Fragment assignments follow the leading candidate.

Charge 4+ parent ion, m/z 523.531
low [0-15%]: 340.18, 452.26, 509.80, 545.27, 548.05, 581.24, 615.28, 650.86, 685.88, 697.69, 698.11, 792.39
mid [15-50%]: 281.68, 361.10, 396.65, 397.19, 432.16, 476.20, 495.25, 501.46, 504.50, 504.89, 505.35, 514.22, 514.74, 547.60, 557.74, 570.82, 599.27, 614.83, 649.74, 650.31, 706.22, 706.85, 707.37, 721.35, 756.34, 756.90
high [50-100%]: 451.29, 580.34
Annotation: 340.18: y3++, 451.29: y1, 452.26: y1 iso1, 476.20: y6++, 557.74: y7++, 570.82: b7++, 580.34: y2, 581.24: y2 iso1, 599.27: b8++, 614.83: y8++, 650.31: y9++, 685.88: y10++, 706.85: b10++, 721.35: b3, 756.34: b11++, 792.39: b4
Proposed sequence: (tmtpro)-ETWAANYGSQVEK(tmtpro)
Estimated probability: 0.99
PTMs: a TMTpro tag on the N-terminus and a TMTpro tag on K13; Molecular formula: C81[13C]14H145N19[15N]4O29; Calculated monoisotopic mass: 2090.0930 Da; Cleavages seen: 9 of 12; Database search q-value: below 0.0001; Protein match: Outer membrane stress sensor protease DegS (KY5_2774, A0A291Q840); Order taken from the database: E1-W3, S9-Q10

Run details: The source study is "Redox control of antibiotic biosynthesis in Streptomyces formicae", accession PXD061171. Sample species: Streptomyces formicae. Recorded for this sample: material: whole-cell biomass; medium: SFM agar; time: 5 days growth. Cleaved with trypsin. The instrument was Orbitrap Eclipse, and the fragmentation method was CID. Low-resolution MS/MS; allow 0.5 m/z on fragment masses.